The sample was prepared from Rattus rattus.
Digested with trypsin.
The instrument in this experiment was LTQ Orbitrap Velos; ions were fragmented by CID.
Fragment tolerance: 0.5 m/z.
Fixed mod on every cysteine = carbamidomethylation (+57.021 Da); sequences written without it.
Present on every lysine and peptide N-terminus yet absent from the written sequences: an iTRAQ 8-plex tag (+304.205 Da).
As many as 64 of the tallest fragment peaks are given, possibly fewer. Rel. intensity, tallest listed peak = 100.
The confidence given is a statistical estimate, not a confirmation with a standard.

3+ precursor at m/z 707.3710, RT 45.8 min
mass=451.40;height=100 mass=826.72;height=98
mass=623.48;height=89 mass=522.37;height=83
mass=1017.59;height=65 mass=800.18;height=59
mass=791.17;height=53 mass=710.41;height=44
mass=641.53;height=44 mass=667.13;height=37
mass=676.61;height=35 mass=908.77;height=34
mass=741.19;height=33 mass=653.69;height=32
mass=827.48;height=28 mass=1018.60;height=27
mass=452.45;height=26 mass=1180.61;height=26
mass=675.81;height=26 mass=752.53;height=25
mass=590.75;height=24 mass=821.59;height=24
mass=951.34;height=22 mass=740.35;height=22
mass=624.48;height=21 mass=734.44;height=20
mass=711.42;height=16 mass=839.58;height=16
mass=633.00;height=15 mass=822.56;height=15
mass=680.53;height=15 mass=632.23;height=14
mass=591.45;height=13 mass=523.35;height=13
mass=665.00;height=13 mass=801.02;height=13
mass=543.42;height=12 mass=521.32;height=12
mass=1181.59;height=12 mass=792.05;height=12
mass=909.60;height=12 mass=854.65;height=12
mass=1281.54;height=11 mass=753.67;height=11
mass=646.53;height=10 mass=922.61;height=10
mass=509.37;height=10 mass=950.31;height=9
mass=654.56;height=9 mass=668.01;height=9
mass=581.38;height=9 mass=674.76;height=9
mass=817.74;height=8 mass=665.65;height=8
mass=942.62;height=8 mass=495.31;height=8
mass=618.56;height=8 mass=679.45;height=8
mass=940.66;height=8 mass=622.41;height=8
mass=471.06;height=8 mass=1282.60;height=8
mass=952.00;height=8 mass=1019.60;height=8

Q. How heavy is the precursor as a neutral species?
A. It comes to 2119.091 Da, via (m/z − 1.00728) × 3.

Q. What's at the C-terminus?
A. Lysine, i.e. K.

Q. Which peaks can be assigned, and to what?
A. y1 +K = 451.40, y2 +A = 522.37, y3 +T = 623.48, y4 +E = 752.53, y5 +S = 839.58, y6 +T = 940.66, y6 2+ = 471.06, b2 +M(ox)E = 581.38, b3 +E = 710.41, b6 +PPI = 1017.59, b6 2+ = 509.37, b7 +Y = 1180.61, b8 2+ +T = 641.53, b11 2+ +SET = 800.18, y6-H2O = 922.61, b11-H2O 2+ = 791.17, y1 isotope = 452.45, y2 isotope = 523.35, y3 isotope = 624.48, b3 isotope = 711.42, y4 isotope = 753.67, b6 isotope = 1018.60, b7 isotope = 1181.59

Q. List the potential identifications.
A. M(ox)EEPPIYTSETAK
How sure: 0.99

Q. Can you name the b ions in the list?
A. b2, b3, b6, b7, b8 and b11.

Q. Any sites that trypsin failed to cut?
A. No missed sites.

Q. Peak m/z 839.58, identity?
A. The m/z 839.58 peak is y5, meaning the last 5 residues (SETAK), charge 1+.